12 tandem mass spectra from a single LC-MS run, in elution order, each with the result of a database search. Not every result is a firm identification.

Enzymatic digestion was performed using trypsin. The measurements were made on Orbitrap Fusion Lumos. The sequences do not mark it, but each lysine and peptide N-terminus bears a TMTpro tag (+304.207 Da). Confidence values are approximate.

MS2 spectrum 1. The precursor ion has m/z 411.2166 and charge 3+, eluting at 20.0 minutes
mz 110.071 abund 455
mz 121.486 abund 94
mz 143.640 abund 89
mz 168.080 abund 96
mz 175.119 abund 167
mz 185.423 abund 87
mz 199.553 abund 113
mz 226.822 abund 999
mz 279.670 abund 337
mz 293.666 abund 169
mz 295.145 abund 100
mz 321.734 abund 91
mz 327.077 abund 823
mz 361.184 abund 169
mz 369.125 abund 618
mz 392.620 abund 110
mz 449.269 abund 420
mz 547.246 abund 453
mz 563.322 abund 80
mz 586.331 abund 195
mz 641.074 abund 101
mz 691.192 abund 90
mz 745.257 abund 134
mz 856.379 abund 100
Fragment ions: imm. H at 110.071; y5 at 547.246; b2 at 449.269; b3 at 586.331; y3 at 361.184; b3 2+ at 293.666; y1 at 175.119
Best hit: GSHVADADR [moderate, 75%]

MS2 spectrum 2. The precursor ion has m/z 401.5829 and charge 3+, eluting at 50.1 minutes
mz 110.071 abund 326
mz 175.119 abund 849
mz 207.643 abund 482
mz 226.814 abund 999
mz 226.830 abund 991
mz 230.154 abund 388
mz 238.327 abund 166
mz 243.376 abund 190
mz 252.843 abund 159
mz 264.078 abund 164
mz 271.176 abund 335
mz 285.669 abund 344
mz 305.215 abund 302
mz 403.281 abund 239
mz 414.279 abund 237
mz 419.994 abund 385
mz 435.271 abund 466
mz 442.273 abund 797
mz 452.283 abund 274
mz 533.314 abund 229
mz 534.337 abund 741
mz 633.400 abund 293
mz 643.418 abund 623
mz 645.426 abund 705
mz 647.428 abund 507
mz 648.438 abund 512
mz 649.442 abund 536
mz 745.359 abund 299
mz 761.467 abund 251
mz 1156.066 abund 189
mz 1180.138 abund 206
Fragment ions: y1 at 175.119; b1 at 442.273; y4 at 534.337; y3 at 435.271; b2 2+ at 285.669; y2-NH3 at 271.176; imm. H at 110.071; whole tag at 305.215; y6 at 761.467; a1 at 414.279
Best hit: HQVVFLR [high, 90%]

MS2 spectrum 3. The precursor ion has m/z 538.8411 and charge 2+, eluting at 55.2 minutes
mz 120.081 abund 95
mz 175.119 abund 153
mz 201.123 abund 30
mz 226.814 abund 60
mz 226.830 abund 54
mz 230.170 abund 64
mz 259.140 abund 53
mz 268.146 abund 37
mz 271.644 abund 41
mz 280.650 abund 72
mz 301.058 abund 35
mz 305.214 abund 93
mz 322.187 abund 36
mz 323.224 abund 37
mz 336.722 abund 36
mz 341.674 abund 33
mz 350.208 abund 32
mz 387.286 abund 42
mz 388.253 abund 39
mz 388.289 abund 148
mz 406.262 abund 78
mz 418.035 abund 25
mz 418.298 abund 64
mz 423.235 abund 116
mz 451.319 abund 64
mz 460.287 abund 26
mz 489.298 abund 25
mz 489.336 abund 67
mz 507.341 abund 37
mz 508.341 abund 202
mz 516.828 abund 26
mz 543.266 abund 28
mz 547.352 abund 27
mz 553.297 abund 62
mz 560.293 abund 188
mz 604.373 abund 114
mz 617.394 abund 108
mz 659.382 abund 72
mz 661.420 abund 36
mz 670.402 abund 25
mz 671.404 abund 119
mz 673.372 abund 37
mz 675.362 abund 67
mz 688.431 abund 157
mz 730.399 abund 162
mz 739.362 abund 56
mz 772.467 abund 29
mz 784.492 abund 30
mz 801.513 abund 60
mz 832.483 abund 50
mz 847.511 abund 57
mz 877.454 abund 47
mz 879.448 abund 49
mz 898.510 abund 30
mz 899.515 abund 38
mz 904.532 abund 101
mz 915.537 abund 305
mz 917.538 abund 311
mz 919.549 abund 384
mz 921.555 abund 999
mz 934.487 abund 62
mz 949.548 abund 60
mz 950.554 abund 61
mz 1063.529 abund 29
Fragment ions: b4 at 688.431; y1 at 175.119; b4-NH3 at 671.404; b3 at 617.394; whole tag at 305.214; y6 at 659.382; b2 at 489.336; b1 at 418.298; b5 at 801.513; y2-NH3 at 259.140; b5-NH3 at 784.492; y4 at 460.287
Best hit: LAQALTR [moderate, 80%]
Probable co-eluting peptide: TM[Oxidation]EGFGIHTFR (3+, m/z 539.28): y2 at 322.187; y3 at 423.235; b2 at 553.297; y4 at 560.293; y6 at 730.399; b4 at 739.362; y8 at 934.487; y9 at 1063.529

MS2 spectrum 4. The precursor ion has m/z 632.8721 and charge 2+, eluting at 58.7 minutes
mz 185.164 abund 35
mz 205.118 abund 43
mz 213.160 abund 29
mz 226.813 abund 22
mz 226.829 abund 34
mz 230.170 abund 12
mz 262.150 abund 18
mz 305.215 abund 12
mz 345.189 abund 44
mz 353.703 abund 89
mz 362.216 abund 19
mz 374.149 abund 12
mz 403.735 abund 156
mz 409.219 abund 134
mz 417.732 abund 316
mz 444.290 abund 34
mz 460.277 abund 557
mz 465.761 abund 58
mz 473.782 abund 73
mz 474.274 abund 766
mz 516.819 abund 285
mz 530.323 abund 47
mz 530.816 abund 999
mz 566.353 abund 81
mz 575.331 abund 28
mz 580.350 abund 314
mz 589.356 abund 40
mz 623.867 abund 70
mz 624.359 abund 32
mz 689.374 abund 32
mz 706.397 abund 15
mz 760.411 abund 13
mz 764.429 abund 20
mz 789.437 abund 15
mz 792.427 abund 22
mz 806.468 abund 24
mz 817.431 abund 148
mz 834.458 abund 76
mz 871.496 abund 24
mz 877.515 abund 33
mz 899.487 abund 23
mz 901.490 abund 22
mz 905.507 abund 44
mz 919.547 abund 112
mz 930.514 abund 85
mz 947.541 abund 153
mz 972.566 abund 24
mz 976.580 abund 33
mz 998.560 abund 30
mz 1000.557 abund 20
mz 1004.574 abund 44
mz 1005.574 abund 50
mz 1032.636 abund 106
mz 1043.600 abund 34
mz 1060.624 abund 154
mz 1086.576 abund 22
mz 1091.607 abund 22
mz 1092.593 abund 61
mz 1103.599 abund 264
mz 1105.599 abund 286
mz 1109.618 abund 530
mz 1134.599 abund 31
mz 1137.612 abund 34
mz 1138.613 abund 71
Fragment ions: b6 2+ at 530.816; b5 2+ at 474.274; b4 2+ at 417.732; b7 2+ at 580.350; b6 at 1060.624; b5 at 947.541; b4-NH3 at 817.431; b4-NH3 2+ at 409.219; a5 at 919.547; a6 at 1032.636; b5-NH3 at 930.514; b4 at 834.458; parent-H2O 2+ at 623.867; b5-NH3 2+ at 465.761; y2 at 205.118; internal LV-CO at 185.164; b6-NH3 at 1043.600; parent-NH3 2+ at 624.359; b3-NH3 at 689.374; internal LV at 213.160; b2-NH3 at 575.331; a4 at 806.468; b3 at 706.397; whole tag at 305.215; internal MNQ at 374.149
Best hit: RMNQLLVS [moderate, 70%]

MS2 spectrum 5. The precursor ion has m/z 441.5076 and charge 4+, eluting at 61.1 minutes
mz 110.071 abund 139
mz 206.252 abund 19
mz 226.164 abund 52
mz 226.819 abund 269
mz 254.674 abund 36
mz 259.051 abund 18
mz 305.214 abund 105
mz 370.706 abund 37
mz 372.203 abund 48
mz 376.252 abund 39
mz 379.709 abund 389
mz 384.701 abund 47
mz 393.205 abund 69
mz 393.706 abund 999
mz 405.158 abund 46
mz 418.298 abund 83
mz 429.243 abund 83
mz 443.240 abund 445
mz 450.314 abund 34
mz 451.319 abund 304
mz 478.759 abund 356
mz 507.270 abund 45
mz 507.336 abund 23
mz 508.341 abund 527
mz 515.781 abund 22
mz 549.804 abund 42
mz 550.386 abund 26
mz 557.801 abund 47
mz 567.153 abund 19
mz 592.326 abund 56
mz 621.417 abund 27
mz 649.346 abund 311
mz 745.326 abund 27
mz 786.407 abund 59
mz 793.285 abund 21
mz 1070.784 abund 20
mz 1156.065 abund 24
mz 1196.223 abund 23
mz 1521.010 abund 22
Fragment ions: b5 2+ at 393.706; y2 at 508.341; b6 2+ at 443.240; b7 2+ at 478.759; b4 at 649.346; y1 at 451.319; imm. H at 110.071; whole tag at 305.214; b5 at 786.407; b3 at 592.326; y1 2+ at 226.164; b5-H2O 2+ at 384.701; b1 at 376.252; y2 2+ at 254.674
Best hit: ATDGHVAWLGK [very high, 99%]

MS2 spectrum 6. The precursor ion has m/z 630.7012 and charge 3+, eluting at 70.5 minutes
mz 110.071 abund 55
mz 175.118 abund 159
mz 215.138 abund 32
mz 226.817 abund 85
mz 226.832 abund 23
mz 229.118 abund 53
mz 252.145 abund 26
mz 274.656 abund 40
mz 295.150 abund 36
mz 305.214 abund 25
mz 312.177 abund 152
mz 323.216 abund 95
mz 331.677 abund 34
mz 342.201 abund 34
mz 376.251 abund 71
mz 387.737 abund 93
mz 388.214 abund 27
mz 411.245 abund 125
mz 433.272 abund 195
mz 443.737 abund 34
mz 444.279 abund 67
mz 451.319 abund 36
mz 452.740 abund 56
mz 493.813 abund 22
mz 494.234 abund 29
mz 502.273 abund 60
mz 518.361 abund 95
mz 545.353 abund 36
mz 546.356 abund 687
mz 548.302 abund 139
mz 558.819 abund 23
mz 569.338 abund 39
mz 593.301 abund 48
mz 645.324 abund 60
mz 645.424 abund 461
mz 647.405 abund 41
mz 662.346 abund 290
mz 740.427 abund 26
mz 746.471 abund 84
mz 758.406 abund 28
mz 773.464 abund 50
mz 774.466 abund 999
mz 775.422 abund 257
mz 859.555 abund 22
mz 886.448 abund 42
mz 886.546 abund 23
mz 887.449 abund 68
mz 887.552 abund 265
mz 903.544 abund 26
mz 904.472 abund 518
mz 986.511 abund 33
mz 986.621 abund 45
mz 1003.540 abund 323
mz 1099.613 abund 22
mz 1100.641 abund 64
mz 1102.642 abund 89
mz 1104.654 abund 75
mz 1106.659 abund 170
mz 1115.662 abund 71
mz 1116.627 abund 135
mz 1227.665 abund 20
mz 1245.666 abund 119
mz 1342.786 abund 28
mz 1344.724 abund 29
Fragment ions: b5 at 774.466; b3 at 546.356; y7 at 904.472; b4 at 645.424; y8 at 1003.540; y5 at 662.346; b6 at 887.552; b2 at 433.272; y1 at 175.118; y2 at 312.177; y4 at 548.302; y9 at 1116.627; y3 at 411.245; y10 at 1245.666; a3 at 518.361; a5 at 746.471; b8 at 1115.662; b1 at 376.251; y7-NH3 at 887.449; y5-NH3 at 645.324; y8 2+ at 502.273; y7 2+ at 452.740; imm. H at 110.071; internal VE at 229.118; b7 at 986.621; y4 2+ at 274.656; y2-NH3 at 295.150; internal LVE at 342.201; y5 2+ at 331.677; y7-H2O 2+ at 443.737; y8-NH3 at 986.511; y11 at 1344.724; internal EINH at 494.234; b10 at 1342.786; y6-NH3 at 758.406; b11 2+ at 740.427; whole tag at 305.214; y9 2+ at 558.819; a6 at 859.555; y10-H2O at 1227.665
Best hit: AGLVELVEINHVHR [very high, 99%]

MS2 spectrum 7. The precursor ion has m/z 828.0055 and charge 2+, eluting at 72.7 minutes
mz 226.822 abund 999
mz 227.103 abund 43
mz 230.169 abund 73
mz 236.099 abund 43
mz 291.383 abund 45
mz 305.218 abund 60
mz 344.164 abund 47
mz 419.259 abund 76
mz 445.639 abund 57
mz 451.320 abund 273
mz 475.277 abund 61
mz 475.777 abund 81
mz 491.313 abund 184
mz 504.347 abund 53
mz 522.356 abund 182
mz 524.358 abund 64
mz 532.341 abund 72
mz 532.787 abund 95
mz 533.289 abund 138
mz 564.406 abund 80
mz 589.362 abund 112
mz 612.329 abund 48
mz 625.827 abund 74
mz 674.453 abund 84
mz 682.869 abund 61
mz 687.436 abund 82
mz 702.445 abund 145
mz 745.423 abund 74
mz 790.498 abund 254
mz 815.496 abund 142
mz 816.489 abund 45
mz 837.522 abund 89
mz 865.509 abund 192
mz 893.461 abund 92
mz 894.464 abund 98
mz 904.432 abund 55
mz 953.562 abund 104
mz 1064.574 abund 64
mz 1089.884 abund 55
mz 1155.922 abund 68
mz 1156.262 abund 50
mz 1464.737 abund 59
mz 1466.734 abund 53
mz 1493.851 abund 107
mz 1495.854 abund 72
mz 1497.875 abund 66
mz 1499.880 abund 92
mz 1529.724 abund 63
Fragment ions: y1 at 451.320; y4 at 790.498; b5 at 865.509; b4 at 702.445; b3 at 589.362; y5 at 953.562; a4 at 674.453; y2 at 564.406; b1 at 419.259; b2 at 532.341; a2 at 504.347
Best hit: NIGIYPEIK [very high, 99%]

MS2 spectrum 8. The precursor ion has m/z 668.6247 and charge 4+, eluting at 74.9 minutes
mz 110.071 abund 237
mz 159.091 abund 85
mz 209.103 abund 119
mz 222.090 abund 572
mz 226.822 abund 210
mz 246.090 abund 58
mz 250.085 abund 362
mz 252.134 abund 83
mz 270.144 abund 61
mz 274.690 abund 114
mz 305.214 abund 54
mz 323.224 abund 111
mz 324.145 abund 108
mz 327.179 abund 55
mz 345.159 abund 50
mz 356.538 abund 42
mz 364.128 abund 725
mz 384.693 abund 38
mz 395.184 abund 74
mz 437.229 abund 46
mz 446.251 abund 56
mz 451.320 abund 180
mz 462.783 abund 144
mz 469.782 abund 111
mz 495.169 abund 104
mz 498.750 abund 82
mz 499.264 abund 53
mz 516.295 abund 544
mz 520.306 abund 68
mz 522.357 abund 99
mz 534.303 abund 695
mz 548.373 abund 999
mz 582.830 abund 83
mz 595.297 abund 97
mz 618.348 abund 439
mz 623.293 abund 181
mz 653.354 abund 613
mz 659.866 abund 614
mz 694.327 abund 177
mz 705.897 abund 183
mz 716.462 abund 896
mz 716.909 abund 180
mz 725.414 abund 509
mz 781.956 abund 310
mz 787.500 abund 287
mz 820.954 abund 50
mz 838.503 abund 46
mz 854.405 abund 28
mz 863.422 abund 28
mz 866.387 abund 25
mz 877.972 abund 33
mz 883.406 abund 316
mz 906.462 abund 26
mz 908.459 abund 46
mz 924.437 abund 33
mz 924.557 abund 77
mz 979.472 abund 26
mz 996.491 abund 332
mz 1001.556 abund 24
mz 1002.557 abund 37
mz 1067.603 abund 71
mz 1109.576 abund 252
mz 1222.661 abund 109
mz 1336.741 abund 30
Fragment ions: none made
Best hit: no reliable match

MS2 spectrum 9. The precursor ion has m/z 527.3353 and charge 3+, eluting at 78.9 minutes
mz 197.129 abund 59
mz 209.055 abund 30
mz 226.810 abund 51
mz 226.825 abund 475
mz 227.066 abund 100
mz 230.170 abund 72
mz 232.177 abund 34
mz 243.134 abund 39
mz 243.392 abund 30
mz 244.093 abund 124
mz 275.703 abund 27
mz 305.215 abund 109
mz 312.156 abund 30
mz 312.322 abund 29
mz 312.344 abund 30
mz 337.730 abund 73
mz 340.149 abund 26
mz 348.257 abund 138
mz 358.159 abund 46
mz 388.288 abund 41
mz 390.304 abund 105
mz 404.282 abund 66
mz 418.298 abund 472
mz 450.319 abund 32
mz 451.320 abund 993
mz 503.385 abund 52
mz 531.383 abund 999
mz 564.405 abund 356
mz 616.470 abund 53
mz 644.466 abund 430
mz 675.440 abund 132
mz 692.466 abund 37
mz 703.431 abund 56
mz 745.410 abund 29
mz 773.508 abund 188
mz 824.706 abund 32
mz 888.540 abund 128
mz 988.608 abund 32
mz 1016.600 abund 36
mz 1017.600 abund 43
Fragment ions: b2 at 531.383; y1 at 451.320; b1 at 418.298; b3 at 644.466; y2 at 564.405; b4 at 773.508; y3-NH3 at 675.440; b5 at 888.540; internal DQ at 244.093; whole tag at 305.215; a1 at 390.304; a3 at 616.470; a2 at 503.385; internal LED at 358.159; b6 13C at 1017.600; internal LE at 243.134; y3 at 692.466; b6 at 1016.600; internal LED-H2O at 340.149
Best hit: LLLEDQLK [very high, 99%]

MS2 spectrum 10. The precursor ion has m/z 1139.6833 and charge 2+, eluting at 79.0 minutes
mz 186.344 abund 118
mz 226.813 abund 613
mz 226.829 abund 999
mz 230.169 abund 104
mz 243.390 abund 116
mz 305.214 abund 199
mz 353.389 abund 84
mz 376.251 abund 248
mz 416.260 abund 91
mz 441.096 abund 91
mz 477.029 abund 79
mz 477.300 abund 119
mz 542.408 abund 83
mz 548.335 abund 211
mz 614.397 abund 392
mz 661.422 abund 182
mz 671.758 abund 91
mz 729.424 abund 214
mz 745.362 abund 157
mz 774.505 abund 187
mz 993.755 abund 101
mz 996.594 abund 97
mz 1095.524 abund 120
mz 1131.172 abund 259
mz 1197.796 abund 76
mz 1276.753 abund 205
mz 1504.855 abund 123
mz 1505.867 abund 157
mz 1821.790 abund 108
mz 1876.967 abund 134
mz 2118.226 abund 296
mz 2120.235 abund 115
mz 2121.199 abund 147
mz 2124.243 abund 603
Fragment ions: y5 at 614.397; parent-NH3 2+ at 1131.172; b1 at 376.251; y6 at 729.424; b3 at 548.335; y8 at 1276.753; whole tag at 305.214; b5 at 774.505; b4 at 661.422; y10 13C at 1505.867; y10 at 1504.855; b2 at 477.300; y3 at 416.260
Best hit: ATALILDKDDVVQLR [very high, 99%]

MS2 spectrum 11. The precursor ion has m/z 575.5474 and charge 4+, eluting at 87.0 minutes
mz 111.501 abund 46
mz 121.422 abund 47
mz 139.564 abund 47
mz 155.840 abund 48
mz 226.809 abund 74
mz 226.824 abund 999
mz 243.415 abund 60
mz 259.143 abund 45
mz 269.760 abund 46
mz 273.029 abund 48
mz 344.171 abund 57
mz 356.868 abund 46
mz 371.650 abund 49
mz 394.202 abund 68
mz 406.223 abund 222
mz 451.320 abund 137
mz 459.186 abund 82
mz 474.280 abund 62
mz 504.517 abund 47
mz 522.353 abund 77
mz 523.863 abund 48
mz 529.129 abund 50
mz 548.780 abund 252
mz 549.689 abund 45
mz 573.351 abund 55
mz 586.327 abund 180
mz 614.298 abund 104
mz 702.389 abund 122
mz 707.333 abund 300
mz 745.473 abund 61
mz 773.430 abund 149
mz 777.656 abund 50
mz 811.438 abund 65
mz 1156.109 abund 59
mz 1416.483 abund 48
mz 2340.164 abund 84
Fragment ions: b12 2+ at 707.333; b9 2+ at 548.780; b6 2+ at 406.223; b3 at 586.327; y6 at 773.430; y5 at 702.389; b10 2+ at 614.298; b6 at 811.438; y3 at 474.280; y2-NH3 at 344.171; y4 at 573.351
Best hit: SGHPGAPMGMADIAEVLWR [very high, 99%]

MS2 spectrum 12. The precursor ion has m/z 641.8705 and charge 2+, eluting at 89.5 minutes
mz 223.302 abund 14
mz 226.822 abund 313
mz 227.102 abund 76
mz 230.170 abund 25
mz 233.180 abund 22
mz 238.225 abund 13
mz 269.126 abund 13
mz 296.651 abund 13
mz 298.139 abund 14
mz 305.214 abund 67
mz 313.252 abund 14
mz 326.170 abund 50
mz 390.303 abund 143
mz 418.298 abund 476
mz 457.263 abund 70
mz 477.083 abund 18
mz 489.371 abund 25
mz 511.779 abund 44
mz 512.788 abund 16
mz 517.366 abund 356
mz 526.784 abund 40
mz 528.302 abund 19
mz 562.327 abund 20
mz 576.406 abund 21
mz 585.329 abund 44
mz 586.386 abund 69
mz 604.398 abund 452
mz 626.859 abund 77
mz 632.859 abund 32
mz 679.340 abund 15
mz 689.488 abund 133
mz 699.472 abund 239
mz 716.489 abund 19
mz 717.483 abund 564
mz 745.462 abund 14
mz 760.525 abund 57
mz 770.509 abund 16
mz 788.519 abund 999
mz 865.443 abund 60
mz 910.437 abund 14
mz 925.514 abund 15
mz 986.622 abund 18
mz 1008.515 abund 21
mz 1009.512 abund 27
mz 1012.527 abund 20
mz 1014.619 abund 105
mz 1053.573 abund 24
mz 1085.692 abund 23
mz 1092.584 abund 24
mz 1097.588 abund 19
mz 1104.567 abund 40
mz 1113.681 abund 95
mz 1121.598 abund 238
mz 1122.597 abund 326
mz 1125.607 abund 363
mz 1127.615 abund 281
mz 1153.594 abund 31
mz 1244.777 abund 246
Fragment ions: b4 at 717.483; b1 at 418.298; b3 at 604.398; b2 at 517.366; b4-H2O at 699.472; a1 at 390.303; a4 at 689.488; b3-H2O at 586.386; whole tag at 305.214; y7 at 865.443; parent-H2O 2+ at 632.859; a2 at 489.371; a3 at 576.406; y5 at 679.340
Best hit: LVSIEDFR [very low, 25%]